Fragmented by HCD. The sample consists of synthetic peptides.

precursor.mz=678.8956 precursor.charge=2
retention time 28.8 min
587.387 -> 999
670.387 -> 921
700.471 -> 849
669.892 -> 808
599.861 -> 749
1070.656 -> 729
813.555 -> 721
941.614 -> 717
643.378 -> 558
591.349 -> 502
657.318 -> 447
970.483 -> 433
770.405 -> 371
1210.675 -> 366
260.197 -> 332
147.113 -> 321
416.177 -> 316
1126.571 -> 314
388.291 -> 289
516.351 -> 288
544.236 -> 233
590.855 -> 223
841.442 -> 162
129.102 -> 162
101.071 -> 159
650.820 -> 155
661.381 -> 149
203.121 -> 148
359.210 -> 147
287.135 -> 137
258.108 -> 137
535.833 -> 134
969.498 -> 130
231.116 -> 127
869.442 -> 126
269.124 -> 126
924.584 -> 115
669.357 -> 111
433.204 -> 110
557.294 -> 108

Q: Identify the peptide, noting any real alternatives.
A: ASQEQLIAQKLK
Estimated confidence: 99%
Alternatives: none close

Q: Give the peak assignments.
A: 101.071 immonium Q | 129.102 y1-H2O | 147.113 y1 | 258.108 int QE | 260.197 y2 | 269.124 b3-H2O | 287.135 b3 | 388.291 y3 | 416.177 b4 | 516.351 y4 | 535.833 y9²⁺ | 544.236 b5 | 587.387 y5 | 590.855 y10-H2O²⁺ | 591.349 y10-NH3²⁺ | 599.861 y10²⁺ | 643.378 y11²⁺ | 657.318 b6 | 669.892 parent-H2O²⁺ | 670.387 parent-NH3²⁺ | 700.471 y6 | 770.405 b7 | 813.555 y7 | 841.442 b8 | 924.584 y8-NH3 | 941.614 y8 | 969.498 b9 | 1070.656 y9 | 1210.675 b11

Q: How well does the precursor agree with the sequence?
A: The deviation from the calculated m/z of 678.8959 is -0.5 ppm.

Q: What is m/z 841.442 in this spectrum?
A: Identity of m/z 841.442: b8 - the first 8 residues (ASQEQLIA), charge 1+.

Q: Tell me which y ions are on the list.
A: y1, y2, y3, y4, y5, y6, y7, y8, y9, y10 and y11.